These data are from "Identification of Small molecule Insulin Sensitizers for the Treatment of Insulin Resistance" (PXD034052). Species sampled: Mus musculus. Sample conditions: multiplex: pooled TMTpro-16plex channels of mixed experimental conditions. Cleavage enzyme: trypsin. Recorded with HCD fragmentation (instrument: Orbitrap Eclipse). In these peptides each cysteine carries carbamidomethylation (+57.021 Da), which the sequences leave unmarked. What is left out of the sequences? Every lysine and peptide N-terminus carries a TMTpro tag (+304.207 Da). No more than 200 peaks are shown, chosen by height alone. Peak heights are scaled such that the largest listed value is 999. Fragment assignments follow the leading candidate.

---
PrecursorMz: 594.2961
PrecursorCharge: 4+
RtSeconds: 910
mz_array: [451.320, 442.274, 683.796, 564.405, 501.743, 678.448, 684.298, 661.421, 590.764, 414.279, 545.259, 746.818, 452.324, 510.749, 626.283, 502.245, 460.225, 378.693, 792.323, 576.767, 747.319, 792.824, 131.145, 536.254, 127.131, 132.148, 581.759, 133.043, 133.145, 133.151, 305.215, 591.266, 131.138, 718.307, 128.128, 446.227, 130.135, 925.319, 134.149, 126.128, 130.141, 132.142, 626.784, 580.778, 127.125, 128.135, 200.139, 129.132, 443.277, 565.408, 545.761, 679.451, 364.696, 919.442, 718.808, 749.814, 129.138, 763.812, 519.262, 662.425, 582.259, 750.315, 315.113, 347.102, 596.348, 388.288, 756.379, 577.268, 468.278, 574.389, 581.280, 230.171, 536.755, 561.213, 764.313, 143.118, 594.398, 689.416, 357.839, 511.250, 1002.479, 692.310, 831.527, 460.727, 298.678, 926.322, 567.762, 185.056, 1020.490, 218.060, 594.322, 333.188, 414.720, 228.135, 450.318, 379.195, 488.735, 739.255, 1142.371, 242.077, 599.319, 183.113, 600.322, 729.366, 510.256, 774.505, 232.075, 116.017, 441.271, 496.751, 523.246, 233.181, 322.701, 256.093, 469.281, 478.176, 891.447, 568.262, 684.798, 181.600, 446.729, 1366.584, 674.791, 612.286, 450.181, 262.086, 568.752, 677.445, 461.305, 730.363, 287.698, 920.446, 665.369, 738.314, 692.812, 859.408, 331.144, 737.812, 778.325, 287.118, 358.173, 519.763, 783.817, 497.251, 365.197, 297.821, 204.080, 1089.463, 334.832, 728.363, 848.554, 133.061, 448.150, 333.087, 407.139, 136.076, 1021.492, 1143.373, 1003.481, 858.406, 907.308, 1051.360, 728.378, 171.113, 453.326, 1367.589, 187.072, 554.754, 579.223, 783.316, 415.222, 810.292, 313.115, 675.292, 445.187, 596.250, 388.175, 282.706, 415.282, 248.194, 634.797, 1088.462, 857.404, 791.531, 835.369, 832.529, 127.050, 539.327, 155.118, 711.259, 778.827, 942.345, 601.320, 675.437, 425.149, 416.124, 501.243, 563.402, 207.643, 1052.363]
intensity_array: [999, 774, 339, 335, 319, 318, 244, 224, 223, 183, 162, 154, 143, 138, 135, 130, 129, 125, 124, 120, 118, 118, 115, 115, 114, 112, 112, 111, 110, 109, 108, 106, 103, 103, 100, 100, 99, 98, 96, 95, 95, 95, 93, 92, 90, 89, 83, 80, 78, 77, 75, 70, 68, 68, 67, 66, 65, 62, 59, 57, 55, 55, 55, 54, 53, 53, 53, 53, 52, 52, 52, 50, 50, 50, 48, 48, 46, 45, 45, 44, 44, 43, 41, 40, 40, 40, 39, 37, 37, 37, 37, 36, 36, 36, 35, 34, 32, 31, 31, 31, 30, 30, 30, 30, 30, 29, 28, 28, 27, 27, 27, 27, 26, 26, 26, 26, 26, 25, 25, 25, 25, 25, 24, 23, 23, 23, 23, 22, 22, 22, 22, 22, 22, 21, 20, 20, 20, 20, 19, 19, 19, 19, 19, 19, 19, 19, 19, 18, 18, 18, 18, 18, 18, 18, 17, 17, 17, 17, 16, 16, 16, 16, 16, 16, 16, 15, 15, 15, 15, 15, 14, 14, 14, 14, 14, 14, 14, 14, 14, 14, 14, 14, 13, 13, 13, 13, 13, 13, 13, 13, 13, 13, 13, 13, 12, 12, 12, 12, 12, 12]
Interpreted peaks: 451.320 y1 +K; 564.405 y2 +L; 282.706 y2^2; 678.448 y3 +N; 791.531 y4 +L; 848.554 y5 +G; 728.363 y10^2; 442.274 b1 +H; 539.327 b2 +P; 596.348 b3 +G; 298.678 b3^2; 756.379 b4 +C; 378.693 b4^2; 919.442 b5 +Y; 460.225 b5^2; 1020.490 b6 +T; 510.749 b6^2; 590.764 b7^2 +C; 626.283 b8^2 +A; 1366.584 b9 +D; 683.796 b9^2; 763.812 b10^2 +C; 792.323 b11^2 +G; 661.421 y3-17; 774.505 y4-17; 831.527 y5-17; 1002.479 b6-18; 501.743 b6-18^2; 581.759 b7-18^2; 674.791 b9-18^2; 783.316 b11-18^2; 414.279 a1; 891.447 a5; 143.118 internal-GL-28; 171.113 internal-GL; 187.072 internal-AD; 200.139 internal-LN-28; 204.080 internal-CA-28; 218.060 internal-GC; 228.135 internal-LN; 232.075 internal-CA; 262.086 internal-TC; 315.113 internal-PGC; 331.144 internal-CGL; 333.087 internal-DCG; 347.102 internal-CAD; 407.139 internal-CYT-18; 425.149 internal-CYT; 445.187 internal-CGLN; 448.150 internal-TCAD; 478.176 internal-PGCY; 579.223 internal-PGCYT; 739.255 internal-PGCYTC; 133.043 C(cam) immonium; 136.076 Y immonium; 305.215 whole tag; 126.128 reporter ion; 127.125 reporter ion; 127.131 reporter ion; 128.128 reporter ion; 128.135 reporter ion; 129.132 reporter ion; 129.138 reporter ion; 130.135 reporter ion; 130.141 reporter ion; 131.138 reporter ion; 131.145 reporter ion; 132.142 reporter ion; 132.148 reporter ion; 133.145 reporter ion; 133.151 reporter ion; 134.149 reporter ion; 379.195 b4^2 13C; 415.282 a1 13C; 443.277 b1 13C; 452.324 y1 13C; 453.326 y1 13C2; 460.727 b5^2 13C; 502.245 b6-18^2 13C; 511.250 b6^2 13C; 565.408 y2 13C; 582.259 b7-18^2 13C; 591.266 b7^2 13C; 626.784 b8^2 13C; 662.425 y3-17 13C; 675.292 b9-18^2 13C; 679.451 y3 13C; 684.298 b9^2 13C; 684.798 b9^2 13C2; 764.313 b10^2 13C; 783.817 b11-18^2 13C; 792.824 b11^2 13C; 832.529 y5-17 13C; 920.446 b5 13C; 1003.481 b6-18 13C; 1021.492 b6 13C; 1367.589 b9 13C
Possible identities:
#1 HPGCYTCADCGLNLK, 99%
Modified residues: only the fixed ones; Elemental formula: C88[13C]14H162N24[15N]4O30S3; Error: +1.2 ppm; Backbone bonds with an ion: 14 of 14; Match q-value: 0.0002; Species: Mus musculus; Order taken from the database: none